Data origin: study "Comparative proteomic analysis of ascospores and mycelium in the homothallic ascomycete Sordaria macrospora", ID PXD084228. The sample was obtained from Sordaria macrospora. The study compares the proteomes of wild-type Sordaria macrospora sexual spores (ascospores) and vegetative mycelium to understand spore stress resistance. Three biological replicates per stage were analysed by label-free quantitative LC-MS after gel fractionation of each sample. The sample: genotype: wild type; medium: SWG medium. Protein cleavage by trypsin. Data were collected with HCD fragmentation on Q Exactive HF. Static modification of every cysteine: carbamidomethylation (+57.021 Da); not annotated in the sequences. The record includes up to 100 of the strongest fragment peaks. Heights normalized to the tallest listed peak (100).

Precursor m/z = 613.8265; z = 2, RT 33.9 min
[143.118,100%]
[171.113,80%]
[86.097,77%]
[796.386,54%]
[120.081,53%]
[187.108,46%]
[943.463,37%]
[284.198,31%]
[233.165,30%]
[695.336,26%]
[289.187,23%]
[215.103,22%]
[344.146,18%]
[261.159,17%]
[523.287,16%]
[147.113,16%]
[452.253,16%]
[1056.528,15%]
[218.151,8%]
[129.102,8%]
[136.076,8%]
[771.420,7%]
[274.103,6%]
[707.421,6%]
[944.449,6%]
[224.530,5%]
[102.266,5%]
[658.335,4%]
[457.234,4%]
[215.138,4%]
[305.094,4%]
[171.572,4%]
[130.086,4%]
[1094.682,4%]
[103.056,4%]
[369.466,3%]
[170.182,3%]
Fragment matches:
y1 +K	147.113
y2 +A	218.151
y3 +A	289.187
y4 +Y	452.253
y5 +A	523.287
y7 +GD	695.336
y8 +T	796.386
y9 +F	943.463
y10 +L	1056.528
b2 +AV	171.113
b3 +L	284.198
y1-H2O	129.102
y1-NH3	130.086
a2	143.118
internal LF-CO	233.165
internal LF	261.159
internal TGD	274.103
immonium L/I	86.097
immonium F	120.081
immonium Y	136.076
Proposed sequence: AVLFTGDAYAAK - 0.99
Modified residues: none
Formula: C57H87N13O17
Calculated monoisotopic mass: 1225.6343 Da
Mass error: +3.4 ppm
From protein: N-acetyltransferase domain-containing protein (SMACR_07122, A0A8S8ZY04)
Organism: Sordaria macrospora
Measured neutral mass: 1225.638 Da